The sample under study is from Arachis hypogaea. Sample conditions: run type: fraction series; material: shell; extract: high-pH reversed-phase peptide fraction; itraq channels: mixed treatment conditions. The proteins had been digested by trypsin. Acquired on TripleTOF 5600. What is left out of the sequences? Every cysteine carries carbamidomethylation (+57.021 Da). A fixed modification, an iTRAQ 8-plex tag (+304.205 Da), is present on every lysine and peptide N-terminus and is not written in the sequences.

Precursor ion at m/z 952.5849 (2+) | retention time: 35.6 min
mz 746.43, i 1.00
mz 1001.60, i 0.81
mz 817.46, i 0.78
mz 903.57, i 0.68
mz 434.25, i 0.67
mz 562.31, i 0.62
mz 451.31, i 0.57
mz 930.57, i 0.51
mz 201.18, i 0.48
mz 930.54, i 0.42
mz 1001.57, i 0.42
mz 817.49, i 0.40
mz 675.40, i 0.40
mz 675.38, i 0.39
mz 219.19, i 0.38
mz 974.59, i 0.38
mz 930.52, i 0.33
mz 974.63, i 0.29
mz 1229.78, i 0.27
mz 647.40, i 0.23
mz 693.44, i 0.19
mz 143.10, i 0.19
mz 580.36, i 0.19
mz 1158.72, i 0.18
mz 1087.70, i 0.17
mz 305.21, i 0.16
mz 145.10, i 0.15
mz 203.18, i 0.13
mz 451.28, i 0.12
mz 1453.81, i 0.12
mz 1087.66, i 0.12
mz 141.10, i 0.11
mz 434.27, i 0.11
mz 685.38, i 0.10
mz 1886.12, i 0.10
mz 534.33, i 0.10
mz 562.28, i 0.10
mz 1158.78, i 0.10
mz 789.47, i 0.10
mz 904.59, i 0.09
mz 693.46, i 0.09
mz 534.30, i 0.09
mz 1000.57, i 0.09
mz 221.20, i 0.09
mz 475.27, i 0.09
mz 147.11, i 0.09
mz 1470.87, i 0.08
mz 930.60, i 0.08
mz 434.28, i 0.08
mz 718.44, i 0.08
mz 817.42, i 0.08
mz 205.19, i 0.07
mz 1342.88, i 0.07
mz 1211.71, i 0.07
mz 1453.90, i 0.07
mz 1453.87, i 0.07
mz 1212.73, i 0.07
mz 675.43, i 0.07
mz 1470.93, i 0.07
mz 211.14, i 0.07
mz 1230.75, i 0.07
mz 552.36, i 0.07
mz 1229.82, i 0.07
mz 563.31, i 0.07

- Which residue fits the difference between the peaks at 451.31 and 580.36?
  Measured gap 129.05 versus residue mass 129.04: a match to glutamate (E).

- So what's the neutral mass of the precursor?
  Using (m/z − 1.00728) × 2, the mass is 1903.155 Da.

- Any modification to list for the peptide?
  Negative.

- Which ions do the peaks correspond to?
  451.31: y1 +K
580.36: y2 +E
693.44: y3 +L
903.57: y5 +PI
974.63: y6 +A
1087.70: y7 +I
1158.72: y8 +A
1229.78: y9 +A
1342.88: y10 +L
1470.93: y11 +Q
434.25: b1 +E
562.31: b2 +Q
675.40: b3 +L
746.43: b4 +A
817.46: b5 +A
930.57: b6 +I
1001.60: b7 +A
1211.71: b9 +PI
1453.87: b11 +LE
675.43: y3-18
1212.73: y9-17
1453.90: y11-17
534.33: a2
647.40: a3
718.44: a4
789.47: a5
211.14: int(PI)

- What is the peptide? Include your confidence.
  - EQLAAIAPILEK (99%)

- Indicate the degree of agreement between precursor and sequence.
  m/z calculated: 952.5875. Resulting error: -2.7 ppm.

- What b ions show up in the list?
  b1, b2, b3, b4, b5, b6, b7, b9 and b11.

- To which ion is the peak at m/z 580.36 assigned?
  What appears at m/z 580.36 is y2, namely the last 2 residues (EK), charge 1+.

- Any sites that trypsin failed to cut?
  Count: 0.